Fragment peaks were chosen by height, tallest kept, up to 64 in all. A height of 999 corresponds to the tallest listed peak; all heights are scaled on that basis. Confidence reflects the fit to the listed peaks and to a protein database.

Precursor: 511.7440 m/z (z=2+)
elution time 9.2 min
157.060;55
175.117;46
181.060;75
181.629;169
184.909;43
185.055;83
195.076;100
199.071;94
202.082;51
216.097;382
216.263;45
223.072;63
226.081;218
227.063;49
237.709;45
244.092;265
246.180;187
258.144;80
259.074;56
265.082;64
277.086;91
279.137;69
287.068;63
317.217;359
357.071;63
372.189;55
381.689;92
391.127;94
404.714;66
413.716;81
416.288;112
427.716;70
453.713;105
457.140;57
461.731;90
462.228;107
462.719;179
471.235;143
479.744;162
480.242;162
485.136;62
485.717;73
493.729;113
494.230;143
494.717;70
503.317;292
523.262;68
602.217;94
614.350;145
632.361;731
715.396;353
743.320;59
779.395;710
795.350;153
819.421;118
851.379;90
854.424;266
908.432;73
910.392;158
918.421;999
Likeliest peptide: NEM(ox)ESVAVK
Probability correct: 99%
Lower-ranked matches: none found
Modified residues: oxidation on M3; Formula: C41H71N11O17S; Calculated mass: 1021.4750 Da; Precursor mass error: -1.5 ppm; Cleavages seen: 7 of 8; Protein match: Ras-related protein RSR1 (RSR1, P13856); Residues: 168-176; Organism: Saccharomyces cerevisiae; Order taken from the database: V8-K9
Peak identities:
| m/z | ion |
|---|---|
| 632.361 | y6+ |
| 779.395 | y7+ |
| 216.097 | a2+ |
| 317.217 | y3+ |
| 715.396 | y7-CH4SO+ |
| 503.317 | y5+ |
| 244.092 | b2+ |
| 226.081 | b2-H2O+ |
| 246.180 | y2+ |
| 480.242 | precursor-CH4SO++ iso1 |
| 479.744 | precursor-CH4SO++ |
| 614.350 | y6-H2O+ |
| 416.288 | y4+ |
| 391.127 | b3+ |
| 381.689 | y7-NH3++ |
| 277.086 | EM(ox) internal |
| 258.144 | SVA internal |
| 908.432 | y8+ |
| 259.074 | EM(ox)-H2O internal |
| 227.063 | b2-NH3+ |

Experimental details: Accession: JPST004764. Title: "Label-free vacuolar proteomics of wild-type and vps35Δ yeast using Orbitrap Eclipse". Species of origin: Saccharomyces cerevisiae. The sample: strain: BY4741; material: isolated vacuoles; genotype: vps35 deletion; time: stationary phase. The peptides result from digestion with trypsin. Which instrument and fragmentation? Orbitrap Eclipse and HCD.